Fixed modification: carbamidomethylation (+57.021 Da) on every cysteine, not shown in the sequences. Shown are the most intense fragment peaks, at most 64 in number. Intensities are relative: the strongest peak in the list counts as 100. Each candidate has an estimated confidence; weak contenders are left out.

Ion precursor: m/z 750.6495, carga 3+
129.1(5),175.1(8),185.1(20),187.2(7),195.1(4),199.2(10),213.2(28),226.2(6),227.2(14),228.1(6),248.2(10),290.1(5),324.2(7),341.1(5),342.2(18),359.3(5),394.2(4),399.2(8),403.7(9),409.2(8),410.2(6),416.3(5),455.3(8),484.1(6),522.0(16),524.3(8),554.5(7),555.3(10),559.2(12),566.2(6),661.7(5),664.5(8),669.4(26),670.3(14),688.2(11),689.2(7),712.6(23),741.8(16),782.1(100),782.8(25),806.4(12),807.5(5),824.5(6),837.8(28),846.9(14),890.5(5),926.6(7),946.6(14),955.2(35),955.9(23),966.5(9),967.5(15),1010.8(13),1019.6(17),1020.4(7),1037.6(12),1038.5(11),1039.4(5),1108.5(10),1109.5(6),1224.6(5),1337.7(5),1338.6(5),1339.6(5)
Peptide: DPEGCEPQNDAACHFLSFR
Match probability: 0.99
Next best: none close
Modified residues: only the fixed ones; Chemical formula: C94H136N28O33S2; Monoisotopic mass: 2248.9266 Da; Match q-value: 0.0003; Taxon: Danio rerio; Observed mass: 2248.927 Da; Order not shown by the fragments: P7-Q8, N9-D10, F15-L16, S17-F18
Annotation: 782.1 y13++; 955.2 y16++; 213.2 b2; 669.4 y5; 955.9 b17-H2O++; 712.6 y18+++; 185.1 a2; 342.2 b3; 1019.6 y17++; 670.3 y5 isotope; 846.9 y14++; 806.4 y6; 559.2 b5; 1037.6 y8; 688.2 b6; 1108.5 y9; 555.3 y9++; 966.5 y7; 403.7 y6++; 409.2 y3; 399.2 b4; 175.1 y1; 324.2 b3-H2O; 926.6 y15++; 1109.5 y9 isotope; 1337.7 y11; 807.5 y6 isotope; 1338.6 y11 isotope; 195.1 b2-H2O

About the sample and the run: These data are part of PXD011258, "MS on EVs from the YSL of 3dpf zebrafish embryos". The sample was taken from Danio rerio. Enzyme used for proteolysis: trypsin. Run on LTQ Orbitrap, fragmented with HCD. The fragment scans are low resolution (about ±0.5 m/z).